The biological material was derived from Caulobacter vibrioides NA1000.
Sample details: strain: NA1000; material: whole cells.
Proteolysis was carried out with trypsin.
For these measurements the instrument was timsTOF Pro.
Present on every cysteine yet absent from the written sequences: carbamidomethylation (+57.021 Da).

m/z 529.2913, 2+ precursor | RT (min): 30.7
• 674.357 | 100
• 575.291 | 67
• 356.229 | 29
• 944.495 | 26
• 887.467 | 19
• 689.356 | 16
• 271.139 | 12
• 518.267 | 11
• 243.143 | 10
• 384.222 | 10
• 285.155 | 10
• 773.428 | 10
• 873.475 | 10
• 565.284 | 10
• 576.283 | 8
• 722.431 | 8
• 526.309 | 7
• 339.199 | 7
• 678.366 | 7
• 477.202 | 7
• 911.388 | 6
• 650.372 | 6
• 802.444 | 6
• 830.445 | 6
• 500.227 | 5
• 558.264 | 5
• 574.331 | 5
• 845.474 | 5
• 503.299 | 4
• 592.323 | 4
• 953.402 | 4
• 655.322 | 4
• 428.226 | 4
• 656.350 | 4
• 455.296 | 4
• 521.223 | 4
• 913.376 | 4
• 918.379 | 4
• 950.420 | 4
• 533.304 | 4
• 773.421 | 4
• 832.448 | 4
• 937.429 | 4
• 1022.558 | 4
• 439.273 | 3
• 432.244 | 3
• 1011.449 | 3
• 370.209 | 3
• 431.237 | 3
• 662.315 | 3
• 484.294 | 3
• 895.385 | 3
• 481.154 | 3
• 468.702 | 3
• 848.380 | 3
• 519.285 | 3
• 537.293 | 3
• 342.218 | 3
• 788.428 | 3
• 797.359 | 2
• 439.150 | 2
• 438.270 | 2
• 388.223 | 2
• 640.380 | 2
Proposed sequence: LGGGVVGSNAAR
Confidence: 99%
Modified residues: none
Elemental formula: C43H76N16O15
Intensity explained: 57%
Backbone bonds with an ion: 8 of 11
Taxon: Caulobacter vibrioides
Observed mass: 1056.568 Da
Fragment ions: 271.14 int(GGGV) | 285.16 b4 | 356.23 a5 | 384.22 b5 | 431.24 y4 | 518.27 y5 | 558.26 y6-NH3 | 575.29 y6 | 656.35 y7-H2O | 674.36 y7 | 773.43 y8 | 830.45 y9 | 887.47 y10 | 944.50 y11